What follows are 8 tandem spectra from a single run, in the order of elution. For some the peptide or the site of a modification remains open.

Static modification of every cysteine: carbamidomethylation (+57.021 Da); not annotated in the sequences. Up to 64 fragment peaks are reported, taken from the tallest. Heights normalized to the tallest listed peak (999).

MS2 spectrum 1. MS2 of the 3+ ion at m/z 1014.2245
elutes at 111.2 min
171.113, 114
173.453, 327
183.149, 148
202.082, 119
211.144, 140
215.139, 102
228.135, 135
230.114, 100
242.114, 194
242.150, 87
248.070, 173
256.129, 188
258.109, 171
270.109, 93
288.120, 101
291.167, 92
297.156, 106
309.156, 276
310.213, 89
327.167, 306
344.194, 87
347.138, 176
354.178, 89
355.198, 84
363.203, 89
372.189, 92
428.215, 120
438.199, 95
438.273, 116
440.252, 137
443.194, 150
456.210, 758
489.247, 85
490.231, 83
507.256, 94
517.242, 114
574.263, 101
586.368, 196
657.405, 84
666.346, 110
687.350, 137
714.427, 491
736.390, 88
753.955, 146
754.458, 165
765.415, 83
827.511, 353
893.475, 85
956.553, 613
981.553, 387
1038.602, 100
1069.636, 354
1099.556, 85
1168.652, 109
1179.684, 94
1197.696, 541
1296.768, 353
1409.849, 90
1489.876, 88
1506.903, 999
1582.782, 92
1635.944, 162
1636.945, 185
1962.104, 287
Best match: GGSLGYGIASTLPTQEPIVQIELGASVRPK at M+2
Match confidence: fairly high, 90%
Elemental formula: C135H224N36O43
Theoretical neutral mass: 3037.6448 Da
Explained intensity: 77%
Precursor neutral mass: 3039.652 Da (M+2 peak)
Residues whose order the peaks leave open: G1-S3, L4-G5, Y6-L12, P13-Q15, S26-K30
Identified fragments:
m/z 171.11: internal LG
m/z 183.15: internal LP-CO
m/z 202.08: b3
m/z 211.14: internal LP
m/z 215.14: internal TL
m/z 228.14: internal VQ
m/z 230.11: internal TQ
m/z 242.15: internal QI
m/z 258.11: internal QE
m/z 297.16: b4-H2O
m/z 309.16: internal PTQ-H2O
m/z 310.21: internal PIV
m/z 327.17: internal PTQ
m/z 344.19: a5
m/z 354.18: b5-H2O
m/z 372.19: b5
m/z 438.27: internal PIVQ
m/z 440.25: internal LPTQ
m/z 456.21: internal PTQE
m/z 517.24: b6-H2O
m/z 574.26: b7-H2O
m/z 586.37: y5
m/z 657.41: y6
m/z 666.35: internal PTQEPI
m/z 687.35: b8-H2O
m/z 714.43: y7
m/z 753.96: y14^2+
m/z 754.46: y14^2+ 13C
m/z 827.51: y8
m/z 956.55: y9
m/z 981.55: y18^2+
m/z 1069.64: y10
m/z 1179.68: y11-H2O
m/z 1197.70: y11
m/z 1296.77: y12
m/z 1409.85: y13
m/z 1489.88: y14-NH3
m/z 1506.90: y14
m/z 1635.94: y15
m/z 1636.95: y15 13C
m/z 1962.10: y18

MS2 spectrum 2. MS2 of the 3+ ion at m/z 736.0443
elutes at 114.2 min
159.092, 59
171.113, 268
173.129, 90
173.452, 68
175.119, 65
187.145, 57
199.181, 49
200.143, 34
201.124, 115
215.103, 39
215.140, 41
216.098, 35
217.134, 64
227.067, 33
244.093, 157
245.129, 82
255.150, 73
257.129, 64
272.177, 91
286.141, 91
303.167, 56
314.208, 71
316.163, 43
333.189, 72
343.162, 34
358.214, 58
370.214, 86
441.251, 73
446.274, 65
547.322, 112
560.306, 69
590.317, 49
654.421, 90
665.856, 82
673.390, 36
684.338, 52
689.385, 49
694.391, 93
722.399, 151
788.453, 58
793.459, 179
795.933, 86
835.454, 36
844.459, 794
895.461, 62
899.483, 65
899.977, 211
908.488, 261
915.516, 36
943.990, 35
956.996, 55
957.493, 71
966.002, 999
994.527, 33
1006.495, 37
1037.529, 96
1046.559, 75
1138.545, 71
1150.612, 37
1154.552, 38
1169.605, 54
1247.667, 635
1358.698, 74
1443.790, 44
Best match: [Carbamyl]-AIDQPFLMPIEDVFTITGR
Match confidence: fairly high, 85%
Also possible: another sequence or form (very low, 15%)
Elemental formula: C100H156N24O30S
Theoretical neutral mass: 2205.1140 Da
Explained intensity: 26%
Precursor neutral mass: 2205.111 Da
Residues whose order the peaks leave open: A1-D3, Q4-M8, T17-G18
Identified fragments:
m/z 175.12: y1
m/z 316.16: y3-NH3
m/z 333.19: y3
m/z 343.16: b3
m/z 358.21: internal PFL
m/z 446.27: y4
m/z 547.32: y5
m/z 694.39: y6
m/z 793.46: y7
m/z 908.49: y8
m/z 1037.53: y9
m/z 1150.61: y10
m/z 1169.61: b10
m/z 1247.67: y11

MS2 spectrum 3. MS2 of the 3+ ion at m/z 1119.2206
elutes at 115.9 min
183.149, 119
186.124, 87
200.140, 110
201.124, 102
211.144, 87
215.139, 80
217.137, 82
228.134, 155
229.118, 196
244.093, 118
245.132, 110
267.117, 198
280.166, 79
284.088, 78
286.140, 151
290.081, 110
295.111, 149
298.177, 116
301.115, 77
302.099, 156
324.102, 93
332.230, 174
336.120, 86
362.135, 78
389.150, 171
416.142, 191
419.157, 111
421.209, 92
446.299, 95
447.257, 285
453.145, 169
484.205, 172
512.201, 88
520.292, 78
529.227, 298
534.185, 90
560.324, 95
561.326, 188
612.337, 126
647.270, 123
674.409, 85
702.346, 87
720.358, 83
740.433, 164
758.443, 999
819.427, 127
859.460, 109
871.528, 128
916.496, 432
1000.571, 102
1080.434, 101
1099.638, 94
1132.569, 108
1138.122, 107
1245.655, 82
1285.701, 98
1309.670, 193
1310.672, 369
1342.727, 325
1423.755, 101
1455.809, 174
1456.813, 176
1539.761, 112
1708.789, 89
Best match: DGENLYCEVPISYSTAVLGGEVEIPTLN[Deamidated]GKK at M+2
Match confidence: fairly high, 90%
Elemental formula: C147H233N35O52S
Theoretical neutral mass: 3352.6385 Da
Explained intensity: 50%
Precursor neutral mass: 3354.640 Da (M+2 peak)
Residues whose order the peaks leave open: D1-E3, Y6-V9, P10-V17, G20-E21, P25-L27, G29-K31
Identified fragments:
m/z 228.13: internal LGG
m/z 244.09: internal GGE
m/z 280.17: internal PIS-H2O
m/z 284.09: b3-H2O
m/z 286.14: internal GEV
m/z 298.18: internal PIS
m/z 301.12: internal GEN
m/z 302.10: b3
m/z 332.23: y3
m/z 389.15: internal CEV
m/z 416.14: b4
m/z 447.26: y4
m/z 453.15: internal YCE
m/z 512.20: b5-NH3
m/z 529.23: b5
m/z 612.34: internal PTLN[Deamidated]GK
m/z 740.43: y7-H2O
m/z 758.44: y7
m/z 871.53: y8
m/z 1000.57: y9
m/z 1080.43: b9
m/z 1099.64: y10
m/z 1285.70: y12
m/z 1342.73: y13
m/z 1455.81: y14
m/z 1456.81: y14 13C

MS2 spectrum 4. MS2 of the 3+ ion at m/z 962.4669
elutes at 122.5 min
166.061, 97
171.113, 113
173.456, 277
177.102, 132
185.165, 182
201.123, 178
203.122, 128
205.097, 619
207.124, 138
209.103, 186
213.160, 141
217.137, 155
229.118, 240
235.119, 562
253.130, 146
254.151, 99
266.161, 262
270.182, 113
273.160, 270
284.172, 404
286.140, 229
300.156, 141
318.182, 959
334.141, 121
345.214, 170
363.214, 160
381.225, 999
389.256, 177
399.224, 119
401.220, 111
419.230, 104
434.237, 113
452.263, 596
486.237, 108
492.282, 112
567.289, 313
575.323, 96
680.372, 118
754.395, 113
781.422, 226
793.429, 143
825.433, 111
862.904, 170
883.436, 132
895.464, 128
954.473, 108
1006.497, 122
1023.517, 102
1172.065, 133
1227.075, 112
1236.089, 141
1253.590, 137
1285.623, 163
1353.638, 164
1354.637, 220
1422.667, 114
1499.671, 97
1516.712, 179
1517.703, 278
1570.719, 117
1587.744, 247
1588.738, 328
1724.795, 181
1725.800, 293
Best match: none found
Precursor neutral mass: 2884.379 Da

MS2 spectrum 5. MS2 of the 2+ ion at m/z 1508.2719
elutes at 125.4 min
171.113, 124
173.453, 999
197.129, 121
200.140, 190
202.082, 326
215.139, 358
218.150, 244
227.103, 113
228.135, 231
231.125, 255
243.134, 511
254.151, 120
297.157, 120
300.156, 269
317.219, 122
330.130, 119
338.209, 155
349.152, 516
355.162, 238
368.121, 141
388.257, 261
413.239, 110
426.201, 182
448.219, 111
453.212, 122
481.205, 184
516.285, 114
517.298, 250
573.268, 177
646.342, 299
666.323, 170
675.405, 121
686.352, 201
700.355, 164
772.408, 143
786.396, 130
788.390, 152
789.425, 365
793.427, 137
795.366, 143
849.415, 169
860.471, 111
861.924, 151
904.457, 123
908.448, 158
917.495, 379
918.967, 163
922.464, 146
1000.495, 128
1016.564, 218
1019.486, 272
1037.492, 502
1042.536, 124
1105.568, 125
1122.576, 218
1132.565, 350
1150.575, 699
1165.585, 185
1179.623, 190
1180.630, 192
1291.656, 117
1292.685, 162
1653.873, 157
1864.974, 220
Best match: EILEGKHDDIPEQAFLYVGTIEEAVAK at M+1
Match confidence: high, 98%
Elemental formula: C136H212N32O45
Theoretical neutral mass: 3013.5284 Da
Explained intensity: 61%
Precursor neutral mass: 3014.529 Da (M+1 peak)
Residues whose order the peaks leave open: E1-I2, L3-D8, P11-A14, T20-I21, A26-K27
Identified fragments:
m/z 171.11: internal AV
m/z 200.14: y2-H2O
m/z 215.14: a2
m/z 218.15: y2
m/z 227.10: internal PE
m/z 243.13: b2
m/z 300.16: internal LEG
m/z 317.22: y3
m/z 330.13: internal EEA
m/z 338.21: b3-H2O
m/z 355.16: internal PEQ
m/z 368.12: internal HDD
m/z 388.26: y4
m/z 413.24: internal ILEG
m/z 426.20: internal PEQA
m/z 481.21: internal HDDI
m/z 517.30: y5
m/z 573.27: internal PEQAF
m/z 646.34: y6
m/z 686.35: internal PEQAFL
m/z 788.39: b14^2+
m/z 789.43: b7-H2O
m/z 860.47: y8
m/z 861.92: b15^2+
m/z 904.46: b8-H2O
m/z 917.50: y9
m/z 922.46: b8
m/z 1016.56: y10
m/z 1019.49: b9-H2O
m/z 1037.49: b9
m/z 1122.58: a10
m/z 1132.57: b10-H2O
m/z 1150.58: b10
m/z 1179.62: y11
m/z 1180.63: y11 13C
m/z 1864.97: y17

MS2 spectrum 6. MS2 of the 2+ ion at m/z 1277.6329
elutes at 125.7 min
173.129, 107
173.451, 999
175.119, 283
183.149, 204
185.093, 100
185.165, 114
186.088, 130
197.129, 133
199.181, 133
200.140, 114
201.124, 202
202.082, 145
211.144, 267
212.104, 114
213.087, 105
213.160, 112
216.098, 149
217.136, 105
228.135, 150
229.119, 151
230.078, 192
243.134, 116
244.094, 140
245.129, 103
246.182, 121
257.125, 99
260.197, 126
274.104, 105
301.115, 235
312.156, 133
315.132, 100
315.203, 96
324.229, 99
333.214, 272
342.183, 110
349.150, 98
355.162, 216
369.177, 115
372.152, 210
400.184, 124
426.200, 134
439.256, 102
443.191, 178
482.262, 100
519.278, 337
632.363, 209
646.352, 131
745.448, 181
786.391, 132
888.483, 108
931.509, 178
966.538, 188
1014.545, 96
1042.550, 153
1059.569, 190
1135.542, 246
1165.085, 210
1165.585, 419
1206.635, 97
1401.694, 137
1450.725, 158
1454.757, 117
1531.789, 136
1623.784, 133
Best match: NESNIFNLGNGNGFSVLETVEAAR at M+2
Match confidence: very low, 30%
Also possible: NESNIFNLGNGN[Deamidated]GFSVLETVEAAR at M+1 (very low, 25%); another sequence or form (low, 45%)
Precursor neutral mass: 2553.251 Da (M+2 peak)
Identified fragments (top candidate):
m/z 175.12: y1
m/z 216.10: a2
m/z 244.09: b2
m/z 646.35: y6
m/z 888.48: y8

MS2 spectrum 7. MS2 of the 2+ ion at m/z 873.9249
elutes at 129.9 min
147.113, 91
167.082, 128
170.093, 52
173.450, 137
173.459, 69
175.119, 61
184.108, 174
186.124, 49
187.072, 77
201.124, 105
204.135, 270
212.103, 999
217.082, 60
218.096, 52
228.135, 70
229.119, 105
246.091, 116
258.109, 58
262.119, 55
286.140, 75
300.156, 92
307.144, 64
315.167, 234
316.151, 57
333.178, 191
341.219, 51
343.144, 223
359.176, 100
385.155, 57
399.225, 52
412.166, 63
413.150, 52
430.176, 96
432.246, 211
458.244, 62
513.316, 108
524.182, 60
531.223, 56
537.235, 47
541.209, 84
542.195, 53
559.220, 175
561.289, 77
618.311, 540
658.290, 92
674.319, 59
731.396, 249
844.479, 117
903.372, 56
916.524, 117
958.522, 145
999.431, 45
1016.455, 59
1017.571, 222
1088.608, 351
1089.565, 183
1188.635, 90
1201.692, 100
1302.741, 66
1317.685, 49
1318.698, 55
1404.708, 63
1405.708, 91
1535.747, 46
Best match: PNMSEVMNLIGEVEGK
Match confidence: high, 99%
Elemental formula: C73H123N19O26S2
Theoretical neutral mass: 1745.8328 Da
Explained intensity: 77%
Precursor neutral mass: 1745.835 Da
Residues whose order the peaks leave open: P1-N2
Identified fragments:
m/z 147.11: y1
m/z 184.11: a2
m/z 186.12: y2-H2O
m/z 187.07: internal GE
m/z 201.12: internal EV-CO
m/z 204.14: y2
m/z 212.10: b2
m/z 217.08: internal SE
m/z 218.10: internal NM-CO
m/z 228.14: internal NL
m/z 229.12: internal EV
m/z 246.09: internal NM
m/z 286.14: internal GEV
m/z 300.16: internal IGE
m/z 315.17: y3-H2O
m/z 316.15: y3-NH3
m/z 333.18: y3
m/z 341.22: internal NLI
m/z 343.14: b3
m/z 359.18: internal MNL
m/z 399.23: internal IGEV
m/z 412.17: b4-H2O
m/z 413.15: b4-NH3
m/z 430.18: b4
m/z 432.25: y4
m/z 458.24: internal VMNL
m/z 531.22: a5
m/z 541.21: b5-H2O
m/z 542.20: b5-NH3
m/z 559.22: b5
m/z 561.29: y5
m/z 618.31: y6
m/z 658.29: b6
m/z 731.40: y7
m/z 844.48: y8
m/z 903.37: b8
m/z 958.52: y9
m/z 999.43: b9-NH3
m/z 1016.46: b9
m/z 1089.57: y10
m/z 1188.64: y11
m/z 1317.69: y12
m/z 1318.70: y12 13C
m/z 1404.71: y13
m/z 1405.71: y13 13C
m/z 1535.75: y14

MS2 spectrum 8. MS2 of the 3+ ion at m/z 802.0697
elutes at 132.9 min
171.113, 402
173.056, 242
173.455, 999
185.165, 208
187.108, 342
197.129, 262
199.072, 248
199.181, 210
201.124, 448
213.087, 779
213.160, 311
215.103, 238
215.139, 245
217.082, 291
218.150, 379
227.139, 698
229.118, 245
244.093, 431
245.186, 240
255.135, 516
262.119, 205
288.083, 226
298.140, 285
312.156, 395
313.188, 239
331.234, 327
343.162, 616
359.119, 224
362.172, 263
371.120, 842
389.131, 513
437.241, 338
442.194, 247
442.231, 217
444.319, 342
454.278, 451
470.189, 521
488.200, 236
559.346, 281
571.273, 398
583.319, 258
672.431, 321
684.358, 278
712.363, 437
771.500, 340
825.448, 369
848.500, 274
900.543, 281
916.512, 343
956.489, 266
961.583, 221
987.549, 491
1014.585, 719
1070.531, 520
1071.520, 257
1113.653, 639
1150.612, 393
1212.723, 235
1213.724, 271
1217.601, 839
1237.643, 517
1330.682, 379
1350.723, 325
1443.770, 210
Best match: GIM[Oxidation]N[Deamidated]NEITALIFNMLEEHGIK
Match confidence: low, 45%
Also possible: GIM[Oxidation]NN[Deamidated]EITALIFNMLEEHGIK (very low, 35%); GIM[Oxidation]NNEITALIFNMLEEHGIK at M+1 (very low, 10%)
Precursor neutral mass: 2403.187 Da
Identified fragments (top candidate):
m/z 171.11: b2
m/z 454.28: y4
m/z 583.32: y5
m/z 712.36: y6
m/z 825.45: y7
m/z 956.49: y8
m/z 1070.53: y9
m/z 1217.60: y10
m/z 1330.68: y11
m/z 1443.77: y12

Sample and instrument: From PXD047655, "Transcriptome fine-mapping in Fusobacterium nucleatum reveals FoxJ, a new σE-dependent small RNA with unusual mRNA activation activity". The sample originates from Fusobacterium nucleatum subsp. nucleatum ATCC 23726. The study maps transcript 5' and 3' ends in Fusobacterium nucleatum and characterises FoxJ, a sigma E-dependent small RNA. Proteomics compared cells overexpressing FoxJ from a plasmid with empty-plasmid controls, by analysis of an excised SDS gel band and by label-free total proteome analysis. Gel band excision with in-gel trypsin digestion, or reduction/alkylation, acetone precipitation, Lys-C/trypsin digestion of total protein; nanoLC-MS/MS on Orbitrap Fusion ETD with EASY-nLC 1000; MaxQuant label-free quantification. Conditions of this sample: strain: ATCC 23726; material: cells; genome: NZ_CP028109.1. The peptides come from proteins digested with trypsin. Fragmentation was carried out by HCD, with Orbitrap Fusion as the instrument.